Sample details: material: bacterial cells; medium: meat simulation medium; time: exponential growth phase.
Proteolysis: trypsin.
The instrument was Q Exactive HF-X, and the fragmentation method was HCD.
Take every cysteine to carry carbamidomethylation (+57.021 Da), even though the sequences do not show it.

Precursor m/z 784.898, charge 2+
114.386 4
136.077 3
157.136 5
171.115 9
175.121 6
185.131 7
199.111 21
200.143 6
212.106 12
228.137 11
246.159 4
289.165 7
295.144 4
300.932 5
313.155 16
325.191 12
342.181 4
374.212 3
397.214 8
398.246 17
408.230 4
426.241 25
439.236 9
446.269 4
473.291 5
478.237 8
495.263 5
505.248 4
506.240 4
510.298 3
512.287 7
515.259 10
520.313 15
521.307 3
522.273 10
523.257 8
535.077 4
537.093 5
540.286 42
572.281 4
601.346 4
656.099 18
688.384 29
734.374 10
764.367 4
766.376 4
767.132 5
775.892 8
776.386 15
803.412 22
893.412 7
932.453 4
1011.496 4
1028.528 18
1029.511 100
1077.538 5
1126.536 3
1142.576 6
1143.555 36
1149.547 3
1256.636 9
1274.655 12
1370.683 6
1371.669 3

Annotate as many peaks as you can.
175.12 [y1], 289.17 [y2], 473.29 [y4], 601.35 [y5], 688.38 [y6], 803.41 [y7], 932.45 [y8], 1029.51 [y9], 515.26 [y9++], 1143.56 [y10], 572.28 [y10++], 1256.64 [y11], 1370.68 [y12], 734.37 [y13++], 199.11 [b2], 313.16 [b3], 426.24 [b4], 540.29 [b5], 1011.50 [y9-H2O], 1126.54 [y10-NH3], 295.14 [b3-H2O], 408.23 [b4-H2O], 522.27 [b5-H2O], 523.26 [b5-NH3], 171.12 [a2], 398.25 [a4], 512.29 [a5], 775.89 [precursor-H2O++], 776.39 [precursor-NH3++], 157.14 [int(AI-CO)], 185.13 [int(AI)], 200.14 [int(NL-CO)], 212.11 [int(PN)], 228.14 [int(NL)], 325.19 [int(PNL)], 342.18 [int(NLN)], 439.24 [int(PNLN)]

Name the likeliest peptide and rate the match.
TPNLNPEN[Deamidated]SQAINR
Assignment confidence: 0.99

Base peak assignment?
The annotation at m/z 1029.511 is y9, which stands for the last 9 residues (PENSQAINR), charge 1+.

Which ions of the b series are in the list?
b2, b3, b4 and b5.

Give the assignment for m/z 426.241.
At m/z 426.241 the ion is b4, which denotes the first 4 residues (TPNL), charge 1+.

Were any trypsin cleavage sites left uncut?
Zero missed sites.